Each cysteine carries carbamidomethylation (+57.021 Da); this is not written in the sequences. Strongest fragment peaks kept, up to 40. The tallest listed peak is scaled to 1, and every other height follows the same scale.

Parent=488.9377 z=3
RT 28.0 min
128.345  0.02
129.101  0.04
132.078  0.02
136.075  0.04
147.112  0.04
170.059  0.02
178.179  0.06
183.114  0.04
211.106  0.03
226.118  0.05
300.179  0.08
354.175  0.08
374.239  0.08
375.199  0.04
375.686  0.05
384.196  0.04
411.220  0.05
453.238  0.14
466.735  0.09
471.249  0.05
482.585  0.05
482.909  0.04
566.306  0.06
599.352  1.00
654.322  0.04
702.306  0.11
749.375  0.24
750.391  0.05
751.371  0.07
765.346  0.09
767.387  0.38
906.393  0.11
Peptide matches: {"LAHMLNSVPQGAVK": "highly likely"}
Mods: none | Mass error: -0.4 ppm | Matched intensity: 65% | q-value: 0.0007 | Residues the ladder does not order: L1-L5, N6-S7, P9-Q10, G11-V13
What each peak is:
128.345  0.02 (?)
129.101  0.04 (y1-H2O)
132.078  0.02 (?)
136.075  0.04 (?)
147.112  0.04 (y1)
170.059  0.02 (?)
178.179  0.06 (?)
183.114  0.04 (?)
211.106  0.03 (?)
226.118  0.05 (int. PQ)
300.179  0.08 (y6++)
354.175  0.08 (int. PQGA)
374.239  0.08 (y4)
375.199  0.04 (?)
375.686  0.05 (b7-NH3++)
384.196  0.04 (b7++)
411.220  0.05 (?)
453.238  0.14 (?)
466.735  0.09 (?)
471.249  0.05 (?)
482.585  0.05 (?)
482.909  0.04 (?)
566.306  0.06 (b5)
599.352  1.00 (y6)
654.322  0.04 (?)
702.306  0.11 (?)
749.375  0.24 (b7-H2O)
750.391  0.05 (?)
751.371  0.07 (?)
765.346  0.09 (?)
767.387  0.38 (b7)
906.393  0.11 (?)

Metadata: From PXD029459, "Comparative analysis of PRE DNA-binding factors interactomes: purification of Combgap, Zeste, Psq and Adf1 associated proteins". organism=Drosophila melanogaster. The sample: strain: S2 cells; material: nuclear extract; extract: immunoprecipitation eluate. Cleavage enzyme: trypsin. The peptides were measured on Orbitrap Fusion Lumos.